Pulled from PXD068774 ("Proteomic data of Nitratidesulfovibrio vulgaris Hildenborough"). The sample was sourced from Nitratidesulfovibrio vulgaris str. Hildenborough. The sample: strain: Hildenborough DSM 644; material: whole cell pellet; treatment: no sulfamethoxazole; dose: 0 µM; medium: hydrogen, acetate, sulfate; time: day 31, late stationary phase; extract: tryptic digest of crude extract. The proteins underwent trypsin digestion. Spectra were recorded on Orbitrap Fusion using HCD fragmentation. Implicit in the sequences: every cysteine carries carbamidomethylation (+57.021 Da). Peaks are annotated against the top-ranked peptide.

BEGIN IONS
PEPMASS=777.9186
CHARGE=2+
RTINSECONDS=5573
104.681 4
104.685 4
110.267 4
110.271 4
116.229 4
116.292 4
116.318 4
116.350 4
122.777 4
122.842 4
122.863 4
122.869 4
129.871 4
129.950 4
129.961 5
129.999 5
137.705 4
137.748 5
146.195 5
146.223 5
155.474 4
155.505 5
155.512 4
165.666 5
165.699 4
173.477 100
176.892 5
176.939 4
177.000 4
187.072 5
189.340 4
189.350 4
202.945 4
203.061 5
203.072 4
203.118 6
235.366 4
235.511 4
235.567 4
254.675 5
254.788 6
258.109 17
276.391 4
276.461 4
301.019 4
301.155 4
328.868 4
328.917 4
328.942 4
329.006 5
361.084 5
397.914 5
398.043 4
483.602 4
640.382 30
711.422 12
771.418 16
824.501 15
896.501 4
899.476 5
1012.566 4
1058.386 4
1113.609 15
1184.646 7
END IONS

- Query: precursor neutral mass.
  The neutral mass is 1553.823 Da, from (m/z − 1.00728) × 2.

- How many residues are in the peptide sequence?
  Peptide length = 14 residues.

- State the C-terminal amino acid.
  R = arginine.

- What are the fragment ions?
  187.072: b2; 258.109: b3; 771.418: y6; 899.476: y7; 1012.566: y8; 1113.609: y9; 1184.646: y10

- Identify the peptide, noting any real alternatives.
  DAALATLQPWLEAR, high

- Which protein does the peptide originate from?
  Amine oxidase, flavin-containing (DVU_0295, Q72FB9), residues 393 to 406.

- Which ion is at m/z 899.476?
  m/z 899.476 is labelled y7, which refers to the last 7 residues (QPWLEAR), charge 1+.

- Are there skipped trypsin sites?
  None were missed.

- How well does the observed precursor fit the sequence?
  Compared with the calculated m/z (777.9174), the error amounts to +1.6 ppm.